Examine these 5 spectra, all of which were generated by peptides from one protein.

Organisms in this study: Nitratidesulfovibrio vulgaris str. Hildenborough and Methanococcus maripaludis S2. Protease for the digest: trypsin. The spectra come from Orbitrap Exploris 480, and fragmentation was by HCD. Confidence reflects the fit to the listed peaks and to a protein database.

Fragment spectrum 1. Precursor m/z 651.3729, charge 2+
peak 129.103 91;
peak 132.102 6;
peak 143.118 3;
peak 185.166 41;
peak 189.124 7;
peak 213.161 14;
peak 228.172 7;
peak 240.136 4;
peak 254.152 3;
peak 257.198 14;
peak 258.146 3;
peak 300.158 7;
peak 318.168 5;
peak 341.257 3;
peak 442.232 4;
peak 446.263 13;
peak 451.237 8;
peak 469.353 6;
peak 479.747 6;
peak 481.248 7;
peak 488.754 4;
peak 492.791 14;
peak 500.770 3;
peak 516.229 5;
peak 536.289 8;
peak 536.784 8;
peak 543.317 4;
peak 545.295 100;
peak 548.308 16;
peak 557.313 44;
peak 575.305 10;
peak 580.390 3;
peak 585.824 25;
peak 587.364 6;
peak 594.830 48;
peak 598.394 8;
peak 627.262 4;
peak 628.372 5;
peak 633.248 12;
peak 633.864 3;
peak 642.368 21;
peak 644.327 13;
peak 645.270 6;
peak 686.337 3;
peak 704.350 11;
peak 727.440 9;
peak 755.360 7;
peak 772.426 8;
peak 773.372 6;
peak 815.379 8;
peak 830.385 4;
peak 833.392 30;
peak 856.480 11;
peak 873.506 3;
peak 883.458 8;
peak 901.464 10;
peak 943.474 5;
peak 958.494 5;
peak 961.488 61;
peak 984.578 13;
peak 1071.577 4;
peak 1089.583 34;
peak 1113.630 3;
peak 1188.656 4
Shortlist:
1. LVKKEEEKEGI [very strong, 99%]
Peaks accounted for:
peak 129.103 91 "none";
peak 132.102 6 "y1";
peak 143.118 3 "none";
peak 185.166 41 "a2";
peak 189.124 7 "y2";
peak 213.161 14 "b2";
peak 228.172 7 "int. VK";
peak 240.136 4 "int. KE-H2O";
peak 254.152 3 "none";
peak 257.198 14 "int. KK";
peak 258.146 3 "int. KE";
peak 300.158 7 "y3-H2O";
peak 318.168 5 "y3";
peak 341.257 3 "b3";
peak 442.232 4 "none";
peak 446.263 13 "y4";
peak 451.237 8 "none";
peak 469.353 6 "b4";
peak 479.747 6 "none";
peak 481.248 7 "y8++";
peak 488.754 4 "none";
peak 492.791 14 "b8++";
peak 500.770 3 "none";
peak 516.229 5 "int. KEEE";
peak 536.289 8 "y9-H2O++";
peak 536.784 8 "y9-NH3++";
peak 543.317 4 "none";
peak 545.295 100 "y9++";
peak 548.308 16 "b9-H2O++";
peak 557.313 44 "b9++";
peak 575.305 10 "y5";
peak 580.390 3 "b5-H2O";
peak 585.824 25 "b10++";
peak 587.364 6 "none";
peak 594.830 48 "y10++";
peak 598.394 8 "b5";
peak 627.262 4 "none";
peak 628.372 5 "none";
peak 633.248 12 "none";
peak 633.864 3 "none";
peak 642.368 21 "p-H2O++";
peak 644.327 13 "none";
peak 645.270 6 "none";
peak 686.337 3 "y6-H2O";
peak 704.350 11 "y6";
peak 727.440 9 "b6";
peak 755.360 7 "none";
peak 772.426 8 "none";
peak 773.372 6 "none";
peak 815.379 8 "y7-H2O";
peak 830.385 4 "none";
peak 833.392 30 "y7";
peak 856.480 11 "b7";
peak 873.506 3 "none";
peak 883.458 8 "none";
peak 901.464 10 "none";
peak 943.474 5 "y8-H2O";
peak 958.494 5 "none";
peak 961.488 61 "y8";
peak 984.578 13 "b8";
peak 1071.577 4 "y9-H2O";
peak 1089.583 34 "y9";
peak 1113.630 3 "none";
peak 1188.656 4 "y10"

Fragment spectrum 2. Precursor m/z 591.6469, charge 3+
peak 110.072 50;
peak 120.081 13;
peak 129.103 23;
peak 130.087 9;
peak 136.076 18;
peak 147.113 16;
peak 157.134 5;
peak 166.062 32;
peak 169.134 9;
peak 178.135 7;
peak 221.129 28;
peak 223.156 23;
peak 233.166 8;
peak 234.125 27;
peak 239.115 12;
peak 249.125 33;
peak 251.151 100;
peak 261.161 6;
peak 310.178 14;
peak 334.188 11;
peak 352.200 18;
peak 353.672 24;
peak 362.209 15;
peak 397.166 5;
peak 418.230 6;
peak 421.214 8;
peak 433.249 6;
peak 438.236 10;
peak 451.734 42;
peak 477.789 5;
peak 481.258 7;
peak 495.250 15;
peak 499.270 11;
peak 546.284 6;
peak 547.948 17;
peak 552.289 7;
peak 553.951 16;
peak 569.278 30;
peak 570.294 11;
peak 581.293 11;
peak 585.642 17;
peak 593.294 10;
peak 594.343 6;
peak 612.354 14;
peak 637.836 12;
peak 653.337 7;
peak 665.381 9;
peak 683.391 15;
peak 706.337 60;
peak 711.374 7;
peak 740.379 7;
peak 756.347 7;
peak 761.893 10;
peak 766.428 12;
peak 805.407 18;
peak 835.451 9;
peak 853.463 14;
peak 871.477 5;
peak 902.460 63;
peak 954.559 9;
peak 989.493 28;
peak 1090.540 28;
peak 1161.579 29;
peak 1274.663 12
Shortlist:
1. LHTFLATSPVHMQYK [very strong, 99%]
Peaks accounted for:
peak 110.072 50 "immonium H";
peak 120.081 13 "immonium F";
peak 129.103 23 "y1-H2O";
peak 130.087 9 "y1-NH3";
peak 136.076 18 "immonium Y";
peak 147.113 16 "y1";
peak 157.134 5 "none";
peak 166.062 32 "none";
peak 169.134 9 "none";
peak 178.135 7 "none";
peak 221.129 28 "int. TF-CO";
peak 223.156 23 "a2";
peak 233.166 8 "int. FL-CO";
peak 234.125 27 "none";
peak 239.115 12 "int. HT";
peak 249.125 33 "int. TF";
peak 251.151 100 "b2";
peak 261.161 6 "int. FL";
peak 310.178 14 "y2";
peak 334.188 11 "b3-H2O";
peak 352.200 18 "b3";
peak 353.672 24 "y5++";
peak 362.209 15 "int. TFL";
peak 397.166 5 "int. HMQ";
peak 418.230 6 "none";
peak 421.214 8 "y3-NH3";
peak 433.249 6 "int. TFLA";
peak 438.236 10 "y3";
peak 451.734 42 "y7++";
peak 477.789 5 "none";
peak 481.258 7 "b4-H2O";
peak 495.250 15 "y8++";
peak 499.270 11 "b4";
peak 546.284 6 "none";
peak 547.948 17 "none";
peak 552.289 7 "none";
peak 553.951 16 "y14+++";
peak 569.278 30 "y4";
peak 570.294 11 "none";
peak 581.293 11 "y10++";
peak 585.642 17 "p-H2O+++";
peak 593.294 10 "int. PVHMQ";
peak 594.343 6 "b5-H2O";
peak 612.354 14 "b5";
peak 637.836 12 "y11++";
peak 653.337 7 "none";
peak 665.381 9 "b6-H2O";
peak 683.391 15 "b6";
peak 706.337 60 "y5";
peak 711.374 7 "y12++";
peak 740.379 7 "none";
peak 756.347 7 "none";
peak 761.893 10 "y13++";
peak 766.428 12 "b7-H2O";
peak 805.407 18 "y6";
peak 835.451 9 "none";
peak 853.463 14 "b8-H2O";
peak 871.477 5 "b8";
peak 902.460 63 "y7";
peak 954.559 9 "none";
peak 989.493 28 "y8";
peak 1090.540 28 "y9";
peak 1161.579 29 "y10";
peak 1274.663 12 "y11"

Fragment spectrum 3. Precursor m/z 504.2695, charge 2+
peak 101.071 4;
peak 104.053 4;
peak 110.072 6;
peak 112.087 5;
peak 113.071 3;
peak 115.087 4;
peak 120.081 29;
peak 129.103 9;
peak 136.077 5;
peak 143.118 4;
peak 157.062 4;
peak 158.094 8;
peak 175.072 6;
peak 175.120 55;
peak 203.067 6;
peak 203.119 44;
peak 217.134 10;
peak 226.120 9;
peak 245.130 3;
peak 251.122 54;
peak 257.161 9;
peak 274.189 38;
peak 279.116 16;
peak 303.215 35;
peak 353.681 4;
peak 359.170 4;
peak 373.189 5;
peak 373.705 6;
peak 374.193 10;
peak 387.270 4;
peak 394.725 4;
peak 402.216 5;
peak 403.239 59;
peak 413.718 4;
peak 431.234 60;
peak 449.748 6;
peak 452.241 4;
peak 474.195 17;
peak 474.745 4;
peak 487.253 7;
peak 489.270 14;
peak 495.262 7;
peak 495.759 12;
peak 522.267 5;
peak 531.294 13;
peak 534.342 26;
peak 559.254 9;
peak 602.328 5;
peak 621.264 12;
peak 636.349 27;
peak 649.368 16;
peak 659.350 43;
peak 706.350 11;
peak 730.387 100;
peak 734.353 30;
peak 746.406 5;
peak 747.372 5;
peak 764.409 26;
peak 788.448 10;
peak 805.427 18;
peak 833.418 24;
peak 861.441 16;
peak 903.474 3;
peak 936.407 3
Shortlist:
1. SDRDFLVR [very strong, 99%]
Peaks accounted for:
peak 101.071 4 "none";
peak 104.053 4 "none";
peak 110.072 6 "none";
peak 112.087 5 "immonium R-NH3";
peak 113.071 3 "none";
peak 115.087 4 "none";
peak 120.081 29 "immonium F";
peak 129.103 9 "none";
peak 136.077 5 "none";
peak 143.118 4 "none";
peak 157.062 4 "none";
peak 158.094 8 "y1-NH3";
peak 175.072 6 "a2";
peak 175.120 55 "y1";
peak 203.067 6 "b2";
peak 203.119 44 "none";
peak 217.134 10 "none";
peak 226.120 9 "none";
peak 245.130 3 "none";
peak 251.122 54 "none";
peak 257.161 9 "y2-NH3";
peak 274.189 38 "y2";
peak 279.116 16 "none";
peak 303.215 35 "none";
peak 353.681 4 "none";
peak 359.170 4 "b3";
peak 373.189 5 "none";
peak 373.705 6 "none";
peak 374.193 10 "none";
peak 387.270 4 "y3";
peak 394.725 4 "y6-NH3++";
peak 402.216 5 "none";
peak 403.239 59 "y6++";
peak 413.718 4 "none";
peak 431.234 60 "none";
peak 449.748 6 "none";
peak 452.241 4 "y7-NH3++";
peak 474.195 17 "b4";
peak 474.745 4 "none";
peak 487.253 7 "none";
peak 489.270 14 "none";
peak 495.262 7 "p-H2O++";
peak 495.759 12 "p-NH3++";
peak 522.267 5 "none";
peak 531.294 13 "none";
peak 534.342 26 "y4";
peak 559.254 9 "none";
peak 602.328 5 "none";
peak 621.264 12 "b5";
peak 636.349 27 "none";
peak 649.368 16 "y5";
peak 659.350 43 "none";
peak 706.350 11 "a6";
peak 730.387 100 "none";
peak 734.353 30 "b6";
peak 746.406 5 "none";
peak 747.372 5 "none";
peak 764.409 26 "none";
peak 788.448 10 "y6-NH3";
peak 805.427 18 "a7";
peak 833.418 24 "b7";
peak 861.441 16 "none";
peak 903.474 3 "y7-NH3";
peak 936.407 3 "none"
Probable co-eluting peptide: FMAGAAADVR/2 at m/z 504.75, with b2 279.12, y5 531.29, y6 602.33, y7 659.35, y8 730.39

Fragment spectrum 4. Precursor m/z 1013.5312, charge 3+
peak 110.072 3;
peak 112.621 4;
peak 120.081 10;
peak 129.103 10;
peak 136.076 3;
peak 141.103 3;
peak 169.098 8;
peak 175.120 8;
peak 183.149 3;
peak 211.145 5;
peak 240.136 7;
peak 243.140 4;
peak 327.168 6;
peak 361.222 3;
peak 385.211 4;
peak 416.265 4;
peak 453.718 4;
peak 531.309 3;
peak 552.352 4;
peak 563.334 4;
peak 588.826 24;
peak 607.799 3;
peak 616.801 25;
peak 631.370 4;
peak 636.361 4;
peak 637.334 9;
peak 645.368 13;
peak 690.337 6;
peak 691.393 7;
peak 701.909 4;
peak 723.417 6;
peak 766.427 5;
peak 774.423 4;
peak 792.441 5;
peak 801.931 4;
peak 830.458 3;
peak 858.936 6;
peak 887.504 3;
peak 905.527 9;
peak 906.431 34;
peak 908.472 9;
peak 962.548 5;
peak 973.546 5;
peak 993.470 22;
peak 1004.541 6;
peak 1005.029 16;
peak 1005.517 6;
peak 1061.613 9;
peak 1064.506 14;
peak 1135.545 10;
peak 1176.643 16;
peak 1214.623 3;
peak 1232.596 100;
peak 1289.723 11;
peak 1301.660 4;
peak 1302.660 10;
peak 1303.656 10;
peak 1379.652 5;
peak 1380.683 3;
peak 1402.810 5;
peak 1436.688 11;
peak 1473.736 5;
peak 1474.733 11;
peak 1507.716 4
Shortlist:
1. LAHQLQTLGVDIIEAGFPAASPGDFESVR [very strong, 99%]
Peaks accounted for:
peak 110.072 3 "immonium H";
peak 112.621 4 "none";
peak 120.081 10 "immonium F";
peak 129.103 10 "none";
peak 136.076 3 "none";
peak 141.103 3 "int. PA-CO";
peak 169.098 8 "int. PA";
peak 175.120 8 "y1";
peak 183.149 3 "none";
peak 211.145 5 "none";
peak 240.136 7 "int. PAA";
peak 243.140 4 "none";
peak 327.168 6 "int. PAAS";
peak 361.222 3 "y3";
peak 385.211 4 "int. LGVD";
peak 416.265 4 "none";
peak 453.718 4 "y8++";
peak 531.309 3 "b10++";
peak 552.352 4 "none";
peak 563.334 4 "b5";
peak 588.826 24 "b11++";
peak 607.799 3 "y12-H2O++";
peak 616.801 25 "y12++";
peak 631.370 4 "none";
peak 636.361 4 "b12-H2O++";
peak 637.334 9 "y5";
peak 645.368 13 "b12++";
peak 690.337 6 "y13++";
peak 691.393 7 "b6";
peak 701.909 4 "b13++";
peak 723.417 6 "none";
peak 766.427 5 "b14++";
peak 774.423 4 "b7-H2O";
peak 792.441 5 "b7";
peak 801.931 4 "none";
peak 830.458 3 "b16++";
peak 858.936 6 "none";
peak 887.504 3 "none";
peak 905.527 9 "b8";
peak 906.431 34 "y8";
peak 908.472 9 "none";
peak 962.548 5 "b9";
peak 973.546 5 "none";
peak 993.470 22 "y9";
peak 1004.541 6 "none";
peak 1005.029 16 "none";
peak 1005.517 6 "none";
peak 1061.613 9 "b10";
peak 1064.506 14 "y10";
peak 1135.545 10 "y11";
peak 1176.643 16 "b11";
peak 1214.623 3 "none";
peak 1232.596 100 "y12";
peak 1289.723 11 "b12";
peak 1301.660 4 "none";
peak 1302.660 10 "none";
peak 1303.656 10 "none";
peak 1379.652 5 "y13";
peak 1380.683 3 "none";
peak 1402.810 5 "b13";
peak 1436.688 11 "y14";
peak 1473.736 5 "none";
peak 1474.733 11 "none";
peak 1507.716 4 "y15"

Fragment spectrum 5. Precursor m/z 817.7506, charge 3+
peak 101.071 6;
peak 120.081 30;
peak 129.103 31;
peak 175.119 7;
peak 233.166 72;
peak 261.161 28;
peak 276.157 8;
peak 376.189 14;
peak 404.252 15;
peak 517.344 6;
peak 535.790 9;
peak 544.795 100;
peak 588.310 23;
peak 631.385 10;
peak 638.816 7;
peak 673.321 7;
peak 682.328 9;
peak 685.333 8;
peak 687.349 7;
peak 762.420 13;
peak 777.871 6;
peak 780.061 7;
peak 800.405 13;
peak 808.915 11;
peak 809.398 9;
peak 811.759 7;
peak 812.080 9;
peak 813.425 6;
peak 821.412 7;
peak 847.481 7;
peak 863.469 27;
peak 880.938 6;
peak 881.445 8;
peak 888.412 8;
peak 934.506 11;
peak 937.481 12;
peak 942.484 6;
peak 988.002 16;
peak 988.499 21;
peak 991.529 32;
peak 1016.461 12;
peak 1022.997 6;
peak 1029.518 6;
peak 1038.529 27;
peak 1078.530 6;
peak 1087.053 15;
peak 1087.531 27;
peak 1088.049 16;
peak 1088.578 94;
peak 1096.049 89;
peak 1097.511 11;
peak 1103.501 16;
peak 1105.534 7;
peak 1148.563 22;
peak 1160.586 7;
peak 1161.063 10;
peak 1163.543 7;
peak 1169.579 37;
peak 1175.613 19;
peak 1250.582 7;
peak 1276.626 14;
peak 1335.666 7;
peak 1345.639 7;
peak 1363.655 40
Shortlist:
1. IFDTTLRDGEQSPGATMNIKEK [very strong, 99%]
Peaks accounted for:
peak 101.071 6 "immonium Q";
peak 120.081 30 "immonium F";
peak 129.103 31 "y1-H2O";
peak 175.119 7 "none";
peak 233.166 72 "a2";
peak 261.161 28 "b2";
peak 276.157 8 "y2";
peak 376.189 14 "b3";
peak 404.252 15 "y3";
peak 517.344 6 "none";
peak 535.790 9 "y10-H2O++";
peak 544.795 100 "y10++";
peak 588.310 23 "y11++";
peak 631.385 10 "y5";
peak 638.816 7 "b11++";
peak 673.321 7 "b12-H2O++";
peak 682.328 9 "b12++";
peak 685.333 8 "none";
peak 687.349 7 "none";
peak 762.420 13 "y6";
peak 777.871 6 "none";
peak 780.061 7 "none";
peak 800.405 13 "none";
peak 808.915 11 "none";
peak 809.398 9 "none";
peak 811.759 7 "none";
peak 812.080 9 "p-NH3+++";
peak 813.425 6 "none";
peak 821.412 7 "none";
peak 847.481 7 "none";
peak 863.469 27 "y7";
peak 880.938 6 "y16++";
peak 881.445 8 "y16++ isotope";
peak 888.412 8 "none";
peak 934.506 11 "y8";
peak 937.481 12 "y17++";
peak 942.484 6 "none";
peak 988.002 16 "y18++";
peak 988.499 21 "y18++ isotope";
peak 991.529 32 "y9";
peak 1016.461 12 "none";
peak 1022.997 6 "none";
peak 1029.518 6 "y19-H2O++";
peak 1038.529 27 "y19++";
peak 1078.530 6 "none";
peak 1087.053 15 "none";
peak 1087.531 27 "y20-NH3++";
peak 1088.049 16 "none";
peak 1088.578 94 "y10";
peak 1096.049 89 "y20++";
peak 1097.511 11 "none";
peak 1103.501 16 "none";
peak 1105.534 7 "none";
peak 1148.563 22 "b10";
peak 1160.586 7 "none";
peak 1161.063 10 "y21-NH3++";
peak 1163.543 7 "none";
peak 1169.579 37 "y21++";
peak 1175.613 19 "y11";
peak 1250.582 7 "none";
peak 1276.626 14 "b11";
peak 1335.666 7 "a12";
peak 1345.639 7 "b12-H2O";
peak 1363.655 40 "b12"

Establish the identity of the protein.
2-isopropylmalate synthase (leuA, Q726X5, Nitratidesulfovibrio vulgaris).

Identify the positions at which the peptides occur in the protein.
IFDTTLRDGEQSPGATMNIKEK (7-28), LAHQLQTLGVDIIEAGFPAASPGDFESVR (31-59), LHTFLATSPVHMQYK (96-110), SDRDFLVR (146-153), LVKKEEEKEGI (499-509).

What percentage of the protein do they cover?
85 out of 509 residues (17%).